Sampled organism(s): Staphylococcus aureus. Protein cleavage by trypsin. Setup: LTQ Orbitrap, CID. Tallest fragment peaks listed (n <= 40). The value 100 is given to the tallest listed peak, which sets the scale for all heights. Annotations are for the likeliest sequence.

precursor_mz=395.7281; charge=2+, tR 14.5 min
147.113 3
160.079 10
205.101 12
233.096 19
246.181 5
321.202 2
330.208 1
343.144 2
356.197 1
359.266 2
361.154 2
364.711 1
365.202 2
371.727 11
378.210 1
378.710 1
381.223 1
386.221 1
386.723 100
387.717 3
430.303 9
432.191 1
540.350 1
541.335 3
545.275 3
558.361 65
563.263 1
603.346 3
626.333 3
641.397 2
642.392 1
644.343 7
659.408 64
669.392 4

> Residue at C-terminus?
Residue: lysine (K).

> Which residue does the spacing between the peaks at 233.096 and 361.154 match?
Between the peaks lies a gap of 128.058, matching glutamine (Q), for which the residue mass is 128.059.

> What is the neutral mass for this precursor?
789.442 Da, the result of (m/z minus 1.00728) times 2.

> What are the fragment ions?
386.723 prec-H2O++ | 558.361 y5 | 659.408 y6 | 233.096 b2 | 205.101 a2 | 430.303 y4 | 644.343 b6 | 246.181 y2 | 545.275 b5 | 541.335 y5-NH3 | 147.113 y1 | 626.333 b6-H2O | 641.397 y6-H2O | 359.266 y3 | 361.154 b3 | 321.202 y6-H2O++ | 343.144 b3-H2O | 330.208 y6++ | 432.191 b4

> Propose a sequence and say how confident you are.
MTQALVK (prob. 99%)

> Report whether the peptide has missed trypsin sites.
It has none.

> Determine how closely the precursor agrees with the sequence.
We calculate m/z 395.7282, so the error is -0.3 ppm.